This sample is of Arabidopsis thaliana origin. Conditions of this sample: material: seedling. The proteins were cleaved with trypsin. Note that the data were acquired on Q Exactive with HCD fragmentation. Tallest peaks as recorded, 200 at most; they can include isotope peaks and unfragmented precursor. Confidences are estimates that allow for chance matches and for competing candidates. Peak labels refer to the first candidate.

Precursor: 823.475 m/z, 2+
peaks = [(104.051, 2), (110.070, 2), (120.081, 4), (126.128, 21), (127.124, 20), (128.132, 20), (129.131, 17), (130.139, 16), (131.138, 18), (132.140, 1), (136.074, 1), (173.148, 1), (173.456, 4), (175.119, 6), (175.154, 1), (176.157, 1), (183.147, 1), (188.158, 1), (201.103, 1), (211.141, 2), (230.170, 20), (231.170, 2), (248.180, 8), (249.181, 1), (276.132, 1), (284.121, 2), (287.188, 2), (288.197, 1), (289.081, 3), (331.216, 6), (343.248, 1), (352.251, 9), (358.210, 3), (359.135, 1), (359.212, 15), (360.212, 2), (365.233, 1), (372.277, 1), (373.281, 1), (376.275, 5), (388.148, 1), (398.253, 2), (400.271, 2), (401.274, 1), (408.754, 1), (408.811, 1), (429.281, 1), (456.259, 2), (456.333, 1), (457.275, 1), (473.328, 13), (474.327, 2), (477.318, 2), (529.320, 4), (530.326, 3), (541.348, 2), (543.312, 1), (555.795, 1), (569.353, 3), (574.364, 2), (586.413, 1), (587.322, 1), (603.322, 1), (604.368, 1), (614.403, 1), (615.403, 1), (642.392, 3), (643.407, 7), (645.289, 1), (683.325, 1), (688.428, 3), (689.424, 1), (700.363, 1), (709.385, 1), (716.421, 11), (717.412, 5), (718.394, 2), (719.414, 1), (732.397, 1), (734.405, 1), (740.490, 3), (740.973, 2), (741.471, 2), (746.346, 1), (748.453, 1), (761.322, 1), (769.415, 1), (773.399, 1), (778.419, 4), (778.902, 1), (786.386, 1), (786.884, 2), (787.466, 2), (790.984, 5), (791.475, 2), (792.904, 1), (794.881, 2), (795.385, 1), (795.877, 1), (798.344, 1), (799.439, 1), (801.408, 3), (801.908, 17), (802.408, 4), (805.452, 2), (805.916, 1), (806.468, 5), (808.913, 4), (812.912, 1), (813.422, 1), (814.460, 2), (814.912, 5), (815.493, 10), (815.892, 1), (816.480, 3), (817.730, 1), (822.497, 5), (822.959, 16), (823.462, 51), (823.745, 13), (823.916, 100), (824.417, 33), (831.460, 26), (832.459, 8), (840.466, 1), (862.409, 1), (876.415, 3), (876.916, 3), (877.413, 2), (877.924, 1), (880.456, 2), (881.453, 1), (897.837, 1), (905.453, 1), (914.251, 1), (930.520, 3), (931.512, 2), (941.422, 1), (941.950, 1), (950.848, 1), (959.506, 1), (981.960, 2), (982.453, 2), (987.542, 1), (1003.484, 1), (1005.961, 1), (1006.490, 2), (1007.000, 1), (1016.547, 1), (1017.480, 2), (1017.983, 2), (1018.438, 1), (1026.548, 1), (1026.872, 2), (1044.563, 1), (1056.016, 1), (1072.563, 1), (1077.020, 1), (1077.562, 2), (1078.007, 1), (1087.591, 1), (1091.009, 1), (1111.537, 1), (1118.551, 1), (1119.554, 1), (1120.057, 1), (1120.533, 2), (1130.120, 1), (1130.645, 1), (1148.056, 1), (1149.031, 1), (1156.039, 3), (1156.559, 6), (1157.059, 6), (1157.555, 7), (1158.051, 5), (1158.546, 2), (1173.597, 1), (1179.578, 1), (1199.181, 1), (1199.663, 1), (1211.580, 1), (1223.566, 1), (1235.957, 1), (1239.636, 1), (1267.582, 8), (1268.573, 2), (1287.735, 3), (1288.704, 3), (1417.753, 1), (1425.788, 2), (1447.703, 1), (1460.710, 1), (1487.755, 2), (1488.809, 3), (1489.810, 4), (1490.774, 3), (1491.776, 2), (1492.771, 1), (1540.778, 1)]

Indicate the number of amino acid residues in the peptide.
Its length is 10 residues.

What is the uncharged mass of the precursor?
With 1.00728 as the proton mass, (m/z − 1.00728) × 2 = 1644.935 Da.

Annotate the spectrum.
376.28: y1, 473.33: y2, 574.36: y3, 734.41: y4, 831.46: y5, 930.52: y6, 1287.74: y9, 359.21: b1, 456.26: b2, 569.35: b3, 716.42: b4, 815.49: b5, 1072.56: b7, 1173.60: b8, 587.32: y8-NH3^2, 331.22: a1, 541.35: a3, 814.46: p-H2O^2, 358.21: int. PLF, 359.14: int. PC[Carbamidomethyl]T, 120.08: immonium F, 230.17: cleaved tag, 126.13: reporter, 127.12: reporter, 128.13: reporter, 129.13: reporter, 130.14: reporter, 131.14: reporter, 132.14: reporter+i, 231.17: cleaved tag+i, 360.21: b1+i, 474.33: y2+i, 832.46: y5+i

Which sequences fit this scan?
[TMT6plex]-EPLFVPC[Carbamidomethyl]TPK[TMT6plex] 0.99